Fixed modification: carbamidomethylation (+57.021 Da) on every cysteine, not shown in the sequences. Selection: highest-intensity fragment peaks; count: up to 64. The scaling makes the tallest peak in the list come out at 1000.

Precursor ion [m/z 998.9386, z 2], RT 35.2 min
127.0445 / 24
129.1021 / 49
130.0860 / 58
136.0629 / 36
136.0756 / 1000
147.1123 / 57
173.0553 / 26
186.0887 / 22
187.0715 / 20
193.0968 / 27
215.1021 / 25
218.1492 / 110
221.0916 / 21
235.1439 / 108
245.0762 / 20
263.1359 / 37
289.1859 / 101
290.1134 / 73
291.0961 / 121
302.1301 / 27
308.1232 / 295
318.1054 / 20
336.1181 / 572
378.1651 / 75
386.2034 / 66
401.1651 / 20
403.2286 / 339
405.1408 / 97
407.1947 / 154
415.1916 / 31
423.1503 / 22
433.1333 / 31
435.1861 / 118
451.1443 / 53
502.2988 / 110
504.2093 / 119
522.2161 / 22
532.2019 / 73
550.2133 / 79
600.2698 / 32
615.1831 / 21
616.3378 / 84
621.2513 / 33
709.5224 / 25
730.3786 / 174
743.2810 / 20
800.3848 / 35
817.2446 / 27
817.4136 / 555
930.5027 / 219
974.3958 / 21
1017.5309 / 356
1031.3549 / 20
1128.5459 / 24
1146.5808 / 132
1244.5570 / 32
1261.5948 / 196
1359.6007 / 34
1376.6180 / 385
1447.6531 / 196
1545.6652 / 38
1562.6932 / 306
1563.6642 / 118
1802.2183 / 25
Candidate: N(+0.98)GYVDADDESLSNNVNAAK (high, 99%)
Modified residues: deamidation on N1
Molecular formula: C81H125N23O36
Taxon: Apis mellifera
Assigned peaks:
| m/z | ion |
|---|---|
| 129.10 | y1-H2O |
| 130.09 | y1-NH3 |
| 136.08 | imm(Y) |
| 147.11 | y1 |
| 173.06 | b2 |
| 186.09 | internal-NA |
| 187.07 | internal-DA |
| 193.10 | internal-GY-CO |
| 215.10 | internal-VD |
| 218.15 | y2 |
| 221.09 | internal-GY |
| 235.14 | internal-YV-CO |
| 245.08 | internal-DE |
| 263.14 | internal-YV |
| 289.19 | y3 |
| 308.12 | a3 |
| 318.11 | b3-H2O |
| 336.12 | b3 |
| 378.17 | internal-YVD |
| 386.20 | y4-NH3 |
| 401.17 | internal-VDAD |
| 403.23 | y4 |
| 415.19 | internal-SNNV |
| 435.19 | b4 |
| 502.30 | y5 |
| 522.22 | a5 |
| 532.20 | b5-H2O |
| 550.21 | b5 |
| 616.34 | y6 |
| 621.25 | b6 |
| 730.38 | y7 |
| 800.38 | y8-NH3 |
| 817.41 | y8 |
| 930.50 | y9 |
| 1017.53 | y10 |
| 1128.55 | y11-H2O |
| 1146.58 | y11 |
| 1244.56 | y12-NH3 |
| 1261.59 | y12 |
| 1359.60 | y13-NH3 |
| 1376.62 | y13 |
| 1447.65 | y14 |
| 1545.67 | y15-NH3 |
| 1562.69 | y15 |

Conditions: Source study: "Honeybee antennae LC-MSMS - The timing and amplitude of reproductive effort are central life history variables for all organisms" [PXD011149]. The material is from Apis mellifera. Nurse bee antennae homogenized in liquid nitrogen, urea/thiourea/CHAPS lysis, trypsin digestion, high pH reversed-phase fractionation into 7 fractions; nano-LC-MS/MS on Q Exactive HF with EASY-nLC 1200; label-free quantification in PEAKS. Protease used: trypsin.